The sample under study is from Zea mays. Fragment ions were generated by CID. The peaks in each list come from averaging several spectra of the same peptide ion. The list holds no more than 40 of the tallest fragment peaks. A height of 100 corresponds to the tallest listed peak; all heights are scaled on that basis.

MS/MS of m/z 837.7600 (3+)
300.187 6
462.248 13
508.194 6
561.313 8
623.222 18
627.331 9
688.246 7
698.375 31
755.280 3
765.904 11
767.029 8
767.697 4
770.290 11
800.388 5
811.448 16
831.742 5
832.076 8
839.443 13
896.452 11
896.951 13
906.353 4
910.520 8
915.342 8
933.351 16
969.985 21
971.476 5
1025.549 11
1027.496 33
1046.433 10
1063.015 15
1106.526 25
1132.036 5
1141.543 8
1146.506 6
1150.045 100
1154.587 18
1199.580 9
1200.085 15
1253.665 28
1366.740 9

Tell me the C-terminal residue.
Lysine (K).

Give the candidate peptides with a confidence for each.
IVSSADFDFYIVEDVIHVVESK - 99%

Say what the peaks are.
300.187 b_3
462.248 y_4
561.313 y_5
627.331 y_11^2
698.375 y_6
767.029 y_20^3
811.448 y_7
831.742 precursor-H2O^3
832.076 precursor-NH3^3
896.452 y_15^2
896.951 y_15^2+i
910.520 y_8
969.985 y_16^2
1025.549 y_9
1027.496 y_17^2
1063.015 y_18^2
1106.526 y_19^2
1141.543 y_20-NH3^2
1150.045 y_20^2
1154.587 y_10
1199.580 y_21^2
1200.085 y_21^2+i
1253.665 y_11
1366.740 y_12